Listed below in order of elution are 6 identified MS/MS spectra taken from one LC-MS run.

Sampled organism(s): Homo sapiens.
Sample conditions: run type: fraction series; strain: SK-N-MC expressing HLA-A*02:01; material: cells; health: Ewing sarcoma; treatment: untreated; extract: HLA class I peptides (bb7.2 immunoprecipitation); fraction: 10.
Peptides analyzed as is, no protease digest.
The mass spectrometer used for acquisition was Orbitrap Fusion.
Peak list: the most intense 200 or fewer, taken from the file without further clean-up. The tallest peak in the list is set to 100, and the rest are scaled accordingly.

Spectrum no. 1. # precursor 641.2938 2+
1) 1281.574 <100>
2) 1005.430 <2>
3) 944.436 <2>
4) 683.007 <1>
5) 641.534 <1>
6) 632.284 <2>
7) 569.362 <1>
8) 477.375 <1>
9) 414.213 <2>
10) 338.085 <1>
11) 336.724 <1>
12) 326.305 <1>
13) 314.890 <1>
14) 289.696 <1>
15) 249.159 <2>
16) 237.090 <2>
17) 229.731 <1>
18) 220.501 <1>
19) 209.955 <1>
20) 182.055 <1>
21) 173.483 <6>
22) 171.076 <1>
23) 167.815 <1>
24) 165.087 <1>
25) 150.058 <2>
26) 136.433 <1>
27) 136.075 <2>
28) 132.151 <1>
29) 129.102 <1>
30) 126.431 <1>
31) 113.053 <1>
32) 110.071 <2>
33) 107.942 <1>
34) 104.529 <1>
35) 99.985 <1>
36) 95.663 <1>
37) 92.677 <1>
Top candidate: YLHKDTGETSM
Assignment confidence: strong, 90%
Mods: none
Bond coverage: 5 of 10
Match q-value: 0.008
Interpreted peaks: 110.071 Imm-H | 136.075 Imm-Y | 150.058 y1 | 237.090 y2 | 249.159 a2 | 414.213 b3 | 632.284 precursor-H2O^2+ | 944.436 b8 | 1005.430 y9 | 1281.574 precursor

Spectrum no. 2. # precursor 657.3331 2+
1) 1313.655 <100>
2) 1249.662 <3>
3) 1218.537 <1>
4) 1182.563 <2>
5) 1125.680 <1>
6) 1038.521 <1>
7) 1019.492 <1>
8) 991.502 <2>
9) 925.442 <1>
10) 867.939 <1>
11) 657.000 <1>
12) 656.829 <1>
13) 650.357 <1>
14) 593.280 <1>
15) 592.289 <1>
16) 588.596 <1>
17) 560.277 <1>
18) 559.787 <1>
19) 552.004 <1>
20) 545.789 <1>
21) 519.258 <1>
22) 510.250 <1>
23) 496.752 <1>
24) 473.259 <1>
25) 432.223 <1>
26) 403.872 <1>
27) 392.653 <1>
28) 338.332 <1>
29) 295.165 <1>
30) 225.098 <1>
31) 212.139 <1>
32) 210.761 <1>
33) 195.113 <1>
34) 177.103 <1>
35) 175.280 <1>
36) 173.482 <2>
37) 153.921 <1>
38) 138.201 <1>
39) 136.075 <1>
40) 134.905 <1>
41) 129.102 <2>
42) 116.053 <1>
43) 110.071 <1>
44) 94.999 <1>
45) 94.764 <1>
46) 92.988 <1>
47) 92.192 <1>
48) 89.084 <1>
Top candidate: KM[Oxidation]LDKYSHYL
Assignment confidence: strong, 90%
Mods: oxidation on M2
Bond coverage: 7 of 9
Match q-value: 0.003
Interpreted peaks: 110.071 Imm-H | 136.075 Imm-Y | 212.139 b2-CH4SO | 295.165 y2 | 432.223 y3 | 510.250 b8^2+ | 519.258 y4 | 593.280 y9^2+ | 925.442 y7 | 991.502 a8 | 1019.492 b8 | 1038.521 y8 | 1182.563 b9 | 1313.655 precursor

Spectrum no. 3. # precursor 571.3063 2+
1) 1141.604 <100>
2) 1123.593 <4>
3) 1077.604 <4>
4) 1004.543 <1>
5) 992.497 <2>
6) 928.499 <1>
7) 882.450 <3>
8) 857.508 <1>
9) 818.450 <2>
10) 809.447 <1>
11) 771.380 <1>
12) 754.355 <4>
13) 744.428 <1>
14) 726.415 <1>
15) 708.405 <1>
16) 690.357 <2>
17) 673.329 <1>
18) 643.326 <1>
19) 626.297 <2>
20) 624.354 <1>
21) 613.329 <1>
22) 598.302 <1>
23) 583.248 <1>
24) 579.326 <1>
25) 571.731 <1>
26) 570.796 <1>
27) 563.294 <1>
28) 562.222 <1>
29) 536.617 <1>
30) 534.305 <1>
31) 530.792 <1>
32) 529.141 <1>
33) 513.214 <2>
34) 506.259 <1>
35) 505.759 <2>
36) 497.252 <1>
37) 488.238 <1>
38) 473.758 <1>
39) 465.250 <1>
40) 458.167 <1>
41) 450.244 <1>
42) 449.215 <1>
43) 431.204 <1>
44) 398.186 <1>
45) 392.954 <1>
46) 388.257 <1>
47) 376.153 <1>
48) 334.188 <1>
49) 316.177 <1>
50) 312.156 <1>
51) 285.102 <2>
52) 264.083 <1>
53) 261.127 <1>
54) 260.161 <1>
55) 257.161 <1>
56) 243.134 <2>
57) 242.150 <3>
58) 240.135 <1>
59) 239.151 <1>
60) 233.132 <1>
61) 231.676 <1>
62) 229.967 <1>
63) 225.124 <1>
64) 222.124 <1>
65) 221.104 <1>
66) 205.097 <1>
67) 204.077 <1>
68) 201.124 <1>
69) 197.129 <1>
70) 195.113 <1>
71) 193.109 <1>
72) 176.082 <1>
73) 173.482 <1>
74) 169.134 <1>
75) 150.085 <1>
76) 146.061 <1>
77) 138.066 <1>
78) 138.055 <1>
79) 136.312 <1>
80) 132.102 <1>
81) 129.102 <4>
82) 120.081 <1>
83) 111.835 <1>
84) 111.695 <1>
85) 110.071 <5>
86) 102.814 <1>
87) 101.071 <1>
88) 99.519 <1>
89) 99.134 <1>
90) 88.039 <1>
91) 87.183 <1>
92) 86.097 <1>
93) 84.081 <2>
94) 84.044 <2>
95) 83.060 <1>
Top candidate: HM[Oxidation]LDLQKQL
Assignment confidence: very strong, 99%
Mods: oxidation on M2
Bond coverage: 8 of 8
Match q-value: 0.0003
Interpreted peaks: 84.044 Imm-Q-NH3 | 84.081 Imm-K-NH3 | 86.097 Imm-L/I | 88.039 Imm-D | 101.071 Imm-Q | 110.071 Imm-H | 132.102 y1 | 221.104 b2-CH4SO | 242.150 y2-H2O | 243.134 y2-NH3 | 260.161 y2 | 285.102 b2 | 334.188 b3-CH4SO | 388.257 y3 | 398.186 b3 | 449.215 b4-CH4SO | 505.759 b8^2+ | 506.259 b8^2+ M+1 | 513.214 b4 | 598.302 a5 | 626.297 b5 | 690.357 b6-CH4SO | 726.415 y6-H2O | 744.428 y6 | 754.355 b6 | 818.450 b7-CH4SO | 857.508 y7 | 882.450 b7 | 992.497 b8-H2O | 1004.543 y8 | 1141.604 precursor

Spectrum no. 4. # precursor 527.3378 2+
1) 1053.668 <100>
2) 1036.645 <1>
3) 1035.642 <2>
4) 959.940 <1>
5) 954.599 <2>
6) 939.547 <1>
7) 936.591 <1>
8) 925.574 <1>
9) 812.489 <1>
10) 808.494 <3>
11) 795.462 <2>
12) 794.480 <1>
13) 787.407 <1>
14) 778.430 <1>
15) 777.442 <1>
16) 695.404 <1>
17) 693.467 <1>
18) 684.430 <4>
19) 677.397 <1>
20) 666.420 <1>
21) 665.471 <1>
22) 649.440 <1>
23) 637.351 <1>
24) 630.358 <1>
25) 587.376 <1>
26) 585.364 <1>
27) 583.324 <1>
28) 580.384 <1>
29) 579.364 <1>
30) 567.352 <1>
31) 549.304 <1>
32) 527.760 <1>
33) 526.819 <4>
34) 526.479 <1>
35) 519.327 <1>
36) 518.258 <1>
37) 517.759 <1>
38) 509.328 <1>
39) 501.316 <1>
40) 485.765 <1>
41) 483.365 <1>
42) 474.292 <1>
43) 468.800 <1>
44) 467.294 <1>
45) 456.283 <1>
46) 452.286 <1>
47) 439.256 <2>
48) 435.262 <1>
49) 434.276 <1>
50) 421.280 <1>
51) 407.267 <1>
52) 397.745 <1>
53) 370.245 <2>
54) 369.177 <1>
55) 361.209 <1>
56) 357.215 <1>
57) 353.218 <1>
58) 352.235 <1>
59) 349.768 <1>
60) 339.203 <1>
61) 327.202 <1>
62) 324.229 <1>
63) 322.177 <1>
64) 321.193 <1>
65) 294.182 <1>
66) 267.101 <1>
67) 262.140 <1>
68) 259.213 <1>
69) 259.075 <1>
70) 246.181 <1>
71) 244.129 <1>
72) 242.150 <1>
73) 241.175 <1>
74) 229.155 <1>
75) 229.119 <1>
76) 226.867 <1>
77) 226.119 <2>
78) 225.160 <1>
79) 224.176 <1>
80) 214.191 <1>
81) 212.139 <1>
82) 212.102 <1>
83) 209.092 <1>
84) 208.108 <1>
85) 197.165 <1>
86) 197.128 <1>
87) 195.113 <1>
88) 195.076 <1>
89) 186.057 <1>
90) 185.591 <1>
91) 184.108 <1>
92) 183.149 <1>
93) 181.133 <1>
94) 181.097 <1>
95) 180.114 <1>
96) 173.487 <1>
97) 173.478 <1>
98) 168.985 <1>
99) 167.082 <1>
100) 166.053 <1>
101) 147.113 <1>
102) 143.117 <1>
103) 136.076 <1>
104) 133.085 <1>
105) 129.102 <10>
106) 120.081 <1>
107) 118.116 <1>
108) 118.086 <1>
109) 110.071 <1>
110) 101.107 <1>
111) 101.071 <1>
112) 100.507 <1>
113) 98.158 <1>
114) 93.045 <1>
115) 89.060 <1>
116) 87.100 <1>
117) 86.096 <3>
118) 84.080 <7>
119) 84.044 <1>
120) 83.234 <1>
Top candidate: KIQPILDKV
Assignment confidence: strong, 90%
Mods: none
Bond coverage: 8 of 8
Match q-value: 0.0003
Interpreted peaks: 84.044 Imm-Q-NH3 | 84.080 Imm-K-NH3 | 86.096 Imm-L/I | 87.100 Imm-L/I M+1 | 101.071 Imm-Q | 101.107 a1 | 118.086 y1 | 214.191 a2 | 224.176 b2-H2O | 225.160 b2-NH3 | 229.155 y2-NH3 | 246.181 y2 | 352.235 b3-H2O | 353.218 b3-NH3 | 361.209 y3 | 370.245 b3 | 397.745 y7-H2O^2+ | 456.283 y4-H2O | 467.294 b4 | 468.800 b8^2+ | 474.292 y4 | 580.384 b5 | 587.376 y5 | 665.471 a6 | 666.420 y6-H2O | 684.430 y6 | 693.467 b6 | 794.480 y7-H2O | 795.462 y7-NH3 | 808.494 b7 | 812.489 y7 | 925.574 y8 | 936.591 b8 | 1053.668 precursor

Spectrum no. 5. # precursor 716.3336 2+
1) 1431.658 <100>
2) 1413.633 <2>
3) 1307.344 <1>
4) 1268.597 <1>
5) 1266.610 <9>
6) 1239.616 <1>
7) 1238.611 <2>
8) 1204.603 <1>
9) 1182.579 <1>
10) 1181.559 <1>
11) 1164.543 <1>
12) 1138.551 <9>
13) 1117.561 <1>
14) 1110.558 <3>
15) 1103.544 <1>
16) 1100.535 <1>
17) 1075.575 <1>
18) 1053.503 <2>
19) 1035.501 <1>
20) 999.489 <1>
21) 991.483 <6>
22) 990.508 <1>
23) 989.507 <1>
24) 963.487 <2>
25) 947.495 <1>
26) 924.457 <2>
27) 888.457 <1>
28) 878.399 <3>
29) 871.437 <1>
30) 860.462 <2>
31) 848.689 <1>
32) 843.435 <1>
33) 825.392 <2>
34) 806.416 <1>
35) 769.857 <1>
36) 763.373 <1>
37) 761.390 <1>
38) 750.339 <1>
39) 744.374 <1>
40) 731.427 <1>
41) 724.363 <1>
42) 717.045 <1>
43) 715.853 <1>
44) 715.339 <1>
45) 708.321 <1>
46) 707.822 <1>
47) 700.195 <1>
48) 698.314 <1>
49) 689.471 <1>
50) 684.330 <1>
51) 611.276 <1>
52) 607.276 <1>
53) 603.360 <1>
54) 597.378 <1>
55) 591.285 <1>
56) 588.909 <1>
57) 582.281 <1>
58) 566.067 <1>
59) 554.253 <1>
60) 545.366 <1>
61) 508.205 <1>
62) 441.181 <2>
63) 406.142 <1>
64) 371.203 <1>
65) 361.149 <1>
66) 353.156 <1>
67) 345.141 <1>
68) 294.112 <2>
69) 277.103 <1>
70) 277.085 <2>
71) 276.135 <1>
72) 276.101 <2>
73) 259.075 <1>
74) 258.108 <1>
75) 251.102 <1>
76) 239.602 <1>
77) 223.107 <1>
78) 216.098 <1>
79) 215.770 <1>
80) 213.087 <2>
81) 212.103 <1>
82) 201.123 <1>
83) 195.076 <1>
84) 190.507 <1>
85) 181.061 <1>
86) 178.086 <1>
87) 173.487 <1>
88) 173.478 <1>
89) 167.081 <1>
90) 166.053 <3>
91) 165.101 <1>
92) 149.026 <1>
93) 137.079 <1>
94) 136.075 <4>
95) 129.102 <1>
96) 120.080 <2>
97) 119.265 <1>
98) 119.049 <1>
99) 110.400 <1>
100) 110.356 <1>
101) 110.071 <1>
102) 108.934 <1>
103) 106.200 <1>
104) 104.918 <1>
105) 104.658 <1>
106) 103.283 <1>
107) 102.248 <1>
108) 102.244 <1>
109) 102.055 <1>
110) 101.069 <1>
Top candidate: YSQEVRDLFQM[Oxidation]
Assignment confidence: very strong, 99%
Mods: oxidation on M11
Bond coverage: 10 of 10
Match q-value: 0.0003
Interpreted peaks: 102.055 Imm-E | 120.080 Imm-F | 136.075 Imm-Y | 137.079 Imm-Y M+1 | 166.053 y1 | 223.107 a2 | 251.102 b2 | 276.101 y2-H2O | 277.085 y2-NH3 | 277.103 y2-H2O M+1 | 294.112 y2 | 345.141 SQE internal | 361.149 b3-H2O | 371.203 VRD internal | 441.181 y3 | 508.205 b4 | 582.281 y9-H2O^2+ | 591.285 y9^2+ | 607.276 b5 | 684.330 precursor-CH4SO^2+ | 707.822 precursor-NH3^2+ | 708.321 precursor-NH3^2+ M+1 | 761.390 y6-CH4SO | 763.373 b6 | 825.392 y6 | 860.462 y7-CH4SO | 878.399 b7 | 924.457 y7 | 963.487 a8 | 989.507 y8-CH4SO | 990.508 y8-CH4SO M+1 | 991.483 b8 | 1035.501 y8-H2O | 1053.503 y8 | 1110.558 a9 | 1117.561 y9-CH4SO | 1138.551 b9 | 1164.543 y9-NH3 | 1181.559 y9 | 1238.611 a10 | 1239.616 a10 M+1 | 1266.610 b10 | 1268.597 y10 | 1431.658 precursor

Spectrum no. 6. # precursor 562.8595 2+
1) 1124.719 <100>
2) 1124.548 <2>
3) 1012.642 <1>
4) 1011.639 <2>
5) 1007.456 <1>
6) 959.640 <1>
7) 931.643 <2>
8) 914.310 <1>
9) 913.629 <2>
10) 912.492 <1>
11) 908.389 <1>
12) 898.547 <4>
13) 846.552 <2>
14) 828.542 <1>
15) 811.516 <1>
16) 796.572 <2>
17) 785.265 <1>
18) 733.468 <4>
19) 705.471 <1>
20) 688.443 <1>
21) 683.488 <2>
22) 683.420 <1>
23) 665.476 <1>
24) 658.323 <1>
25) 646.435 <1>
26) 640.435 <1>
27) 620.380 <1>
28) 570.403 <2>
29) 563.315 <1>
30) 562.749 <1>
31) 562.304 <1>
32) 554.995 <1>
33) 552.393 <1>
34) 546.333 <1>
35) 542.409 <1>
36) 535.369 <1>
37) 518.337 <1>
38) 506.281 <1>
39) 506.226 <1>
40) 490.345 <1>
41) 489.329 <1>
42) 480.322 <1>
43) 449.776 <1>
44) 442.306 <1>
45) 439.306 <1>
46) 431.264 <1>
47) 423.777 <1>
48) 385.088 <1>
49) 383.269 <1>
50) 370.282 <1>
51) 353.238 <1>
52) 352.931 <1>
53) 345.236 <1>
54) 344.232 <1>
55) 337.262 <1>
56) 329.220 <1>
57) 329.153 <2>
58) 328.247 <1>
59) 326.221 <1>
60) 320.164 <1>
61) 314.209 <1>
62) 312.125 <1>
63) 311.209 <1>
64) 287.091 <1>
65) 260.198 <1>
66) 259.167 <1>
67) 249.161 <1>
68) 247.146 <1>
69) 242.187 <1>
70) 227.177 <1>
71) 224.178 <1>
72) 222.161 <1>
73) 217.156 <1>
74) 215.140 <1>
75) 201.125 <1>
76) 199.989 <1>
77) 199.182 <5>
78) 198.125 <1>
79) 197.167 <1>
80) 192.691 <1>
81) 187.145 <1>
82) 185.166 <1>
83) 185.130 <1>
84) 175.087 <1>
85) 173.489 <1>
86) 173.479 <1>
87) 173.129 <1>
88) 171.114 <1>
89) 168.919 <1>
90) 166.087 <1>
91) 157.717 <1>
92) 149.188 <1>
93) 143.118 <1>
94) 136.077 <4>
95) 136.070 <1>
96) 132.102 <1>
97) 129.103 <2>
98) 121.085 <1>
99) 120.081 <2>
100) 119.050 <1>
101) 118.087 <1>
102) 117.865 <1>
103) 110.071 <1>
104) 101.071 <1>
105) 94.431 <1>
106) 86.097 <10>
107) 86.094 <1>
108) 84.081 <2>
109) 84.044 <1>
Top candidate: LLSKKLIYF
Assignment confidence: very strong, 99%
Mods: none
Bond coverage: 8 of 8
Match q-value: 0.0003
Interpreted peaks: 84.081 Imm-K-NH3 | 86.097 Imm-L/I | 120.081 Imm-F | 121.085 Imm-F M+1 | 136.077 Imm-Y | 166.087 y1 | 199.182 a2 | 227.177 b2 | 311.209 LSK-H2O internal | 314.209 b3 | 326.221 SKK-H2O internal | 329.153 y2 | 329.220 LSK internal | 344.232 SKK internal | 345.236 SKK internal M+1 | 370.282 KKL internal | 442.306 b4 | 449.776 y7^2+ | 480.322 b8^2+ | 518.337 KLIY internal | 542.409 a5 | 552.393 b5-H2O | 570.403 b5 | 665.476 b6-H2O | 683.420 y5 | 683.488 b6 | 796.572 b7 | 811.516 y6 | 898.547 y7 | 931.643 a8 | 959.640 b8 | 1011.639 y8 | 1012.642 y8 M+1 | 1124.719 precursor